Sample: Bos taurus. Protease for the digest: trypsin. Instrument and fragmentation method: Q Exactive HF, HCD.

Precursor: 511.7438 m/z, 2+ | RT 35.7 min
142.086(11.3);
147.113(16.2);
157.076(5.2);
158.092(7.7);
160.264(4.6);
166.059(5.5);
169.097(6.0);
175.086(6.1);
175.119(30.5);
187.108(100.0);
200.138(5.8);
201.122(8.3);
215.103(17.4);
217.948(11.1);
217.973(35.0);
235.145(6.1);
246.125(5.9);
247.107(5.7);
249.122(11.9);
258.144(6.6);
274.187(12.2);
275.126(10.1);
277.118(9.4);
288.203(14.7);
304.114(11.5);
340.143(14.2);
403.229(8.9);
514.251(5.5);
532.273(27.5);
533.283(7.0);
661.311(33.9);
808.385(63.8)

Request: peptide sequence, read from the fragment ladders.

The 2+ precursor at m/z 511.7438 corresponds to a neutral mass of 1021.473 Da.

y ions read from the C-terminal end; the starting point is water plus a proton (19.018):
y1 175.119: +156.101 = R
y2 274.187: +99.068 = V
y3 403.229: +129.042 = E
y4 532.273: +129.044 = E
y5 661.311: +129.038 = E
y6 808.385: +147.074 = F
Beyond the last y ion, up to the whole peptide (MH+): 214.10 = tentatively D + V, order unknown

Putting the steps together: [gap 214.10]FEEEVR. This is not a full sequence.

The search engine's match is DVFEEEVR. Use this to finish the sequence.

Gap 214.10 -> DV (214.095)
Calculated mass 1021.472 Da; observed 1021.473 Da.

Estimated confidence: almost certain, 99%
Labelled peaks:
187.108,a2
808.385,y6
661.311,y5
175.119,y1
532.273,y4
215.103,b2
274.187,y2
249.122,internal FE-CO
277.118,internal FE
403.229,y3
158.092,y1-NH3